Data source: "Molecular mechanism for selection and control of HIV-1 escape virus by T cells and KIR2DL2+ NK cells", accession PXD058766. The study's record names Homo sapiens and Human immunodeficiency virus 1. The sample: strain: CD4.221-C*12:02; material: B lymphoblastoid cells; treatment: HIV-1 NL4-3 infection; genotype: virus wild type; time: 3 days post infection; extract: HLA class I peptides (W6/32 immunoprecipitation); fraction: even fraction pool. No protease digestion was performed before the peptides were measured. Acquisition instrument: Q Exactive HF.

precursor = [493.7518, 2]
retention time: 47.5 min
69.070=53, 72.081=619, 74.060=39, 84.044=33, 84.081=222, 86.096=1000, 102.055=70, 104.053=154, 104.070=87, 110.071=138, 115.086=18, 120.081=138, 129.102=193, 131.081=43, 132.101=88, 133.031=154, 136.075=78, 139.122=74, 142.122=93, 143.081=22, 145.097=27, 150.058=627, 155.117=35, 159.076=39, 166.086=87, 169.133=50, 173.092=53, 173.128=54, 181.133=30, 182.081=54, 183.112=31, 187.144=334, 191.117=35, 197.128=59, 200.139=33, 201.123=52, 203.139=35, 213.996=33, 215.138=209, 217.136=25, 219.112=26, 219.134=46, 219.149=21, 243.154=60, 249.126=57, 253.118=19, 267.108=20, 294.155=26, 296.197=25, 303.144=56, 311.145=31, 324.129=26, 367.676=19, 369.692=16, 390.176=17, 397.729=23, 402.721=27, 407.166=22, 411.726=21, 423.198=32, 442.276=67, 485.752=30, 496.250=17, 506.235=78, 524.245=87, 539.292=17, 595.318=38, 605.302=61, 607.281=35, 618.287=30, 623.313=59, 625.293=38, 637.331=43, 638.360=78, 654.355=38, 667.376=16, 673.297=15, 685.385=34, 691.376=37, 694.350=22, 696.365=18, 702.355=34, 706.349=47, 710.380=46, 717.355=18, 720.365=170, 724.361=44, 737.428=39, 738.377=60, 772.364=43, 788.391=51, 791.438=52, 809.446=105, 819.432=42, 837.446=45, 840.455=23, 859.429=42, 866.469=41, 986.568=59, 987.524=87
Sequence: ITVGHETVM, confident, 98%
Modified residues: none
Molecular formula: C42H71N11O14S
Theoretical neutral mass: 985.4903 Da
Intensity explained: 54%
Source protein: Selenocysteine-specific elongation factor (EEFSEC, P57772)
Position in protein: 337-345
Taxon: Homo sapiens
Precursor neutral mass: 985.489 Da
Residues the ladder does not order: I1-T2, G4-E6
Fragment annotation:
- immonium V, 72.081
- immonium T, 74.060
- immonium E-H2O, 84.044
- immonium L/I, 86.096
- immonium E, 102.055
- immonium M, 104.053
- immonium H, 110.071
- y1+, 150.058
- TV-CO internal, 173.128
- TV-H2O internal, 183.112
- a2+, 187.144
- b2-H2O+, 197.128
- TV internal, 201.123
- b2+, 215.138
- y2+, 249.126
- HE internal, 267.108
- VGH internal, 294.155
- b3-H2O+, 296.197
- GHE internal, 324.129
- b7++, 369.692
- VGHE internal, 423.198
- b6+, 637.331
- y6+, 673.297
- a7+, 710.380
- b7-H2O+, 720.365
- b7+, 738.377
- y7+, 772.364
- a8+, 809.446
- b8-H2O+, 819.432
- b8+, 837.446